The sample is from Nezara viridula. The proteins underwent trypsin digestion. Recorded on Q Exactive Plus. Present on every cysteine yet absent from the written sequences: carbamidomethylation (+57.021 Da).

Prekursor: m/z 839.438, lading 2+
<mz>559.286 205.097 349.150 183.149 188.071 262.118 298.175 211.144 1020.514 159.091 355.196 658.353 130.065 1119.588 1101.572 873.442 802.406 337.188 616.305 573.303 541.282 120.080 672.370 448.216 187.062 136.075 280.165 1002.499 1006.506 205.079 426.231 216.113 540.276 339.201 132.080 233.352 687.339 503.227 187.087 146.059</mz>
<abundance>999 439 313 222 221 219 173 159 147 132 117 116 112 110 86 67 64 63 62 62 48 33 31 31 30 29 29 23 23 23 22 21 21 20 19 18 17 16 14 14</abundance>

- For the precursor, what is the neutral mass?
  By the relation M = (m/z − 1.00728) × 2, M is 1676.861 Da.

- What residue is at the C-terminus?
  Tryptophan (W)

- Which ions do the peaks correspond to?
  y1 +W 205.097
y2 +G 262.118
y3 +S 349.150
y5 +PI 559.286
y6 +V 658.353
b4 448.216
b6 +PA 616.305
b8 +SV 802.406
b9 +A 873.442
b10 +F 1020.514
b11 +V 1119.588
y1-H2O 187.087
y5-H2O 541.282
b10-H2O 1002.499
b11-H2O 1101.572
int(PI-CO) 183.149
int(PI) 211.144
int(PIS-H2O) 280.165
int(PIS) 298.175
int(PASV) 355.196
int(PASVA) 426.231
int(PASVAF) 573.303
F immonium 120.080
Y immonium 136.075
W immonium 159.091

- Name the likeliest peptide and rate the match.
  IGYNPASVAFVPISGW
Assignment confidence: high, 99%
Alternatives: -

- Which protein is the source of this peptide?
  Elongation factor 1-alpha (NEZAVI_LOCUS14427, A0A9P0HRN9), residues 181 to 196 (not unique: other genes encoding it, 1).

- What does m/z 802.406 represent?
  m/z 802.406, ion b8, the first 8 residues (IGYNPASV), charge 1+.

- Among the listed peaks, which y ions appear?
  y1, y2, y3, y5 and y6.

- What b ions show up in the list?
  b4, b6, b8, b9, b10 and b11.